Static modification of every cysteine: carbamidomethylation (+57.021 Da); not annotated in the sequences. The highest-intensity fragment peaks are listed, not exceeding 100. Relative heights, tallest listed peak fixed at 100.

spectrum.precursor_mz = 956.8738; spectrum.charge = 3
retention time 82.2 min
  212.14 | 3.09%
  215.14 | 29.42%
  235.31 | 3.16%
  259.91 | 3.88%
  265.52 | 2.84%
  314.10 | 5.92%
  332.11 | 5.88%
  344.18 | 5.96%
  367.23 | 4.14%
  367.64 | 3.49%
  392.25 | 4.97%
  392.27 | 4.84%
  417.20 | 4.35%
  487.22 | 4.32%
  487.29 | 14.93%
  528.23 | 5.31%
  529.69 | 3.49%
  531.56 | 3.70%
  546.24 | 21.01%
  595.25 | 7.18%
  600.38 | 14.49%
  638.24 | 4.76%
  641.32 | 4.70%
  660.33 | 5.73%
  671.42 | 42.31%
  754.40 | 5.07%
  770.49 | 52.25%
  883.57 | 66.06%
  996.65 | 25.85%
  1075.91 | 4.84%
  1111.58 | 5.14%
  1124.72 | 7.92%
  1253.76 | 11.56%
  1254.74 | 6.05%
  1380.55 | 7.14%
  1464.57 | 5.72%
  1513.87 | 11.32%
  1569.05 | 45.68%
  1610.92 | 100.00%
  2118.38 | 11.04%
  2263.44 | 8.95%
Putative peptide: TLESDIIKETKPPYEQLLVALLQAR [almost certain, 99%]
Molecular formula: C130H218N32O40 | Monoisotopic mass: 2867.6008 Da | Mass error: -0.4 ppm | Share of listed intensity explained: 74% | Bond coverage: 12 of 24
Peak identities: y5 at 600.38, y6 +A at 671.42, y7 +V at 770.49, y8 +L at 883.57, y9 +L at 996.65, y10 +Q at 1124.72, y11 +E at 1253.76, y13 +PY at 1513.87, y14 +P at 1610.92, b2 +TL at 215.14, b3 +E at 344.18, b5 +SD at 546.24, b5-H2O at 528.23, b6-H2O at 641.32, b7-H2O at 754.40, ESD-H2O internal at 314.10, ESD internal at 332.11, PPYE internal at 487.22, KETK internal at 487.29

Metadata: Species sampled: Schistosoma mansoni. Recorded for this sample: material: esophageal fragment; time: adult, 45 days after mouse infection. Digestion protease: trypsin.